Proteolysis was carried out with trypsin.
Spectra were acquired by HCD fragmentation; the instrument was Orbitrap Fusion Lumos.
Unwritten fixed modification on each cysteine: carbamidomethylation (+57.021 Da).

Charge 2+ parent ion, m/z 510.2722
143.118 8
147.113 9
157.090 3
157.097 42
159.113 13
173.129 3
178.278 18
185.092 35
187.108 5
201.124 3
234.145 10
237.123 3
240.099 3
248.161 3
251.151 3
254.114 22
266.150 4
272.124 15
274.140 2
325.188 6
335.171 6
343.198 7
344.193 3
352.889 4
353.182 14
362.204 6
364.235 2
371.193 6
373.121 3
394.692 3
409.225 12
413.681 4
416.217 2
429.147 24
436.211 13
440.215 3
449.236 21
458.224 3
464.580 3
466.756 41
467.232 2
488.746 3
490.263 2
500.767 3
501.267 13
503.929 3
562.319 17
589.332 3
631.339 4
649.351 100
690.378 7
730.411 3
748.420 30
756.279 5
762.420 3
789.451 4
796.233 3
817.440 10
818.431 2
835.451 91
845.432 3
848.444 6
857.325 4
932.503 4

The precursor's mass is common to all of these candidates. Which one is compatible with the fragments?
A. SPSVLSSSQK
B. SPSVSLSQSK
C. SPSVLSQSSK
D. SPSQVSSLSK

B.

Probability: 99%
Fragment assignments: {"y6": 649.351, "y8": 835.451, "a2": 157.097, "y9^2": 466.756, "b2": 185.092, "y7": 748.420, "b3-18": 254.114, "y4": 449.236, "y5": 562.319, "b3": 272.124, "b4-18": 353.182, "internal-SV-28": 159.113, "parent-18^2": 501.267, "y8-18^2": 409.225, "y2": 234.145, "y8-18": 817.440, "y1": 147.113, "a4": 343.198, "y3": 362.204, "b4": 371.193, "internal-SV": 187.108, "y6-18": 631.339, "y9": 932.503, "internal-SL-28": 173.129, "b5-18": 440.215, "y3-18": 344.193, "internal-SL": 201.124, "y7-18": 730.411, "b5": 458.224, "y8-17": 818.431, "internal-SLSQ": 416.217, "internal-SVS": 274.140}
Further peaks fit a co-eluting peptide: GLSATVTGGQK, 2+, precursor 509.78. Ions: y5 490.263, y6 589.332, y7 690.378, y9 848.444